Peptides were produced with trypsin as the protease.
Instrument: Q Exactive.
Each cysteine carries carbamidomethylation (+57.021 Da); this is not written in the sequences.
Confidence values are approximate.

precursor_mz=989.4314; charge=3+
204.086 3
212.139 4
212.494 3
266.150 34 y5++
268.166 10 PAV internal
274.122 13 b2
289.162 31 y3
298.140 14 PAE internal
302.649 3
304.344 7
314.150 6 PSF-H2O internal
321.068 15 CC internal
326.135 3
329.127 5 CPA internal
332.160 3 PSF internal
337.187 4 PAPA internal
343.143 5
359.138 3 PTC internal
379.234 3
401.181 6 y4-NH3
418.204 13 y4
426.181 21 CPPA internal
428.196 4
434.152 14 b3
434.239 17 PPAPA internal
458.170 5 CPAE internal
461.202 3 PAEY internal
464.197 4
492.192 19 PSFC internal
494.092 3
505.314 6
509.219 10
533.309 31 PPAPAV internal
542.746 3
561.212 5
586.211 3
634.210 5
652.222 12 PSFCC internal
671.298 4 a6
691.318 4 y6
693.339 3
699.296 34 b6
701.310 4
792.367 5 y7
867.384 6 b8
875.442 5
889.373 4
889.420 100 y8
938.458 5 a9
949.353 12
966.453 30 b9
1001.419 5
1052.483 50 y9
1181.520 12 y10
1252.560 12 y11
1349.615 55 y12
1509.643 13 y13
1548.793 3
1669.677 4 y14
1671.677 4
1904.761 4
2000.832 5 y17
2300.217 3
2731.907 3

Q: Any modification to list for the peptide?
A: No, there is none to report.

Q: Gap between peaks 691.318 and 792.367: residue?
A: The distance between the peaks is 101.049, which fits the residue mass of threonine (T), 101.048.

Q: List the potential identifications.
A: ICCPPAPAVPSFCCPAEYPTCLEGGR
Confidence in the match: 99%

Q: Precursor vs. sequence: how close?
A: The error is +1.2 ppm, given a calculated m/z of 989.4303.

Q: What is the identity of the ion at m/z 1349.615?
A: Ion: y12. m/z: 1349.615. Corresponds to the last 12 residues (PAEYPTCLEGGR), charge 1+.